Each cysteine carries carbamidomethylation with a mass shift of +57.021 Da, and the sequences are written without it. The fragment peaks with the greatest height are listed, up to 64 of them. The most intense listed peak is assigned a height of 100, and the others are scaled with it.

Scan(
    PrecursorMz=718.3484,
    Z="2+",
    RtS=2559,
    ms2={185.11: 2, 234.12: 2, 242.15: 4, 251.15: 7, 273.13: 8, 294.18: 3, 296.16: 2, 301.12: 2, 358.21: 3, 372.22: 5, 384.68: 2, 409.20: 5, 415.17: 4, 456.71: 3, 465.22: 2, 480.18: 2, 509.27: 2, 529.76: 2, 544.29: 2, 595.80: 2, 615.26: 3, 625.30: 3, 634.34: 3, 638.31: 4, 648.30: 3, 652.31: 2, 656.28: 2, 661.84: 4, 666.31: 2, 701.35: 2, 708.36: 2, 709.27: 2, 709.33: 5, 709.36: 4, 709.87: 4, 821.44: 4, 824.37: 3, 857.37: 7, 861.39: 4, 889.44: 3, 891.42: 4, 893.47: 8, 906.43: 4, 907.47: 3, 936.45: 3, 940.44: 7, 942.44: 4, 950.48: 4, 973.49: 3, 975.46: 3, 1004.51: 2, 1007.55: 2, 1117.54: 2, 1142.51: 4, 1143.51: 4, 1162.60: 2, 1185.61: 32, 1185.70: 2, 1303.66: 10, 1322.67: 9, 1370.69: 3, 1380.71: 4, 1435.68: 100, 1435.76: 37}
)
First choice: HYNAELEAVDFK - probable
Modified residues: none; Chemical formula: C65H94N16O21; Calculated mass: 1434.6779 Da; Mass error: +3.0 ppm; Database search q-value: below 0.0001; Precursor neutral mass: 1434.682 Da; Order not shown by the fragments: H1-N3, A8-V9, F11-K12
Interpreted peaks: a(2) 273.13, y(2) 294.18, y(3) 409.20, b(3) 415.17, b(5) 615.26, y(6) 708.36, p-H2O++ 709.33, y(7) 821.44, b(7) 857.37, y(8) 950.48, y(10)-H2O 1117.54, b(10) 1142.51, b(10) isotope 1143.51, p 1435.68

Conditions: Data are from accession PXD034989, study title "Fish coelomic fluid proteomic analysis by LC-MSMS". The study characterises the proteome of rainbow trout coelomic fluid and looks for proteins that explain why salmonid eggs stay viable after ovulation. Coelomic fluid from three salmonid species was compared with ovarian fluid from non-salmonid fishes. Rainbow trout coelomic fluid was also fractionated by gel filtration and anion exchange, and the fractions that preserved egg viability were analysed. The sample was digested using trypsin. Measured on timsTOF Pro.